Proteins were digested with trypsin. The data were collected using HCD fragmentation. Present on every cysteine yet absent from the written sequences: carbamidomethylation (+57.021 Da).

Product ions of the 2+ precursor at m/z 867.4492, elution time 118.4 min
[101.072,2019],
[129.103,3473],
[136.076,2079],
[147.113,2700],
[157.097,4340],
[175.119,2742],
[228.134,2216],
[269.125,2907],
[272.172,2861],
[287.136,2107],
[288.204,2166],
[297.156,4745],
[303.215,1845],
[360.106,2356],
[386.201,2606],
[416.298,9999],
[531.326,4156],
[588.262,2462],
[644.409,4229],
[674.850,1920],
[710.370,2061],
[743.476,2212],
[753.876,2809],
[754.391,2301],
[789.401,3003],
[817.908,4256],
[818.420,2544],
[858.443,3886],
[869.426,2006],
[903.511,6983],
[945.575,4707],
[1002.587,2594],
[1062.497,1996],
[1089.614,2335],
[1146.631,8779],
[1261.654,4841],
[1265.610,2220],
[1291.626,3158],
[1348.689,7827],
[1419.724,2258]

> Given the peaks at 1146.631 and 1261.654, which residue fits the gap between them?
For a gap of 115.023, the match is aspartate (D), with residue mass 115.027.

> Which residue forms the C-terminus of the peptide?
Lysine, K.

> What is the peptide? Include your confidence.
VGASASDGSVCVLDLRK, 0.99

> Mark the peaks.
129.103 is a2, 147.113 is y1, 157.097 is b2, 228.134 is b3, 287.136 is internal GASA, 297.156 is b4-H2O, 303.215 is y2, 386.201 is b5, 416.298 is y3, 531.326 is y4, 588.262 is b7, 644.409 is y5, 674.850 is y12(2+), 710.370 is y13(2+), 743.476 is y6, 753.876 is y14(2+), 789.401 is y15(2+), 817.908 is y16(2+), 858.443 is parent-H2O(2+), 903.511 is y7, 1002.587 is y8, 1089.614 is y9, 1146.631 is y10, 1261.654 is y11, 1348.689 is y12, 1419.724 is y13

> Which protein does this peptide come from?
F-box-like/WD repeat-containing protein TBL1XR1 (TBL1XR1, Q9BZK7), residues 498 to 514 (shared; other genes: 1).

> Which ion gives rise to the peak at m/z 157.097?
At m/z 157.097 the ion is b2, which denotes the first 2 residues (VG), charge 1+.

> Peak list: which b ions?
b2, b3, b5 and b7.